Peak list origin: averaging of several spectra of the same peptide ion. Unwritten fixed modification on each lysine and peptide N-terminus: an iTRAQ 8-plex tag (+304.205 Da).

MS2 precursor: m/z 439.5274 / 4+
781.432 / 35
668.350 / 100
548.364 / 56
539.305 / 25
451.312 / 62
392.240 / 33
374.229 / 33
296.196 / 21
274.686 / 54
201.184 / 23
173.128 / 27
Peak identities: 274.686 -> y(2) 2+, 392.240 -> b(1), 451.312 -> y(1), 539.305 -> b(2), 548.364 -> y(2), 668.350 -> b(3), 781.432 -> b(4)
Potential peptides:
  SFELLSLLPK, 0.99
Modifications: only the fixed ones; Protein: 5-methyltetrahydropteroyltriglutamate--homocysteine methyltransferase 1 (MS1, O50008); Location: 174-183; Residues the ladder does not order: L5-L8

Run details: Taxon: Arabidopsis thaliana. The fragmentation method was HCD.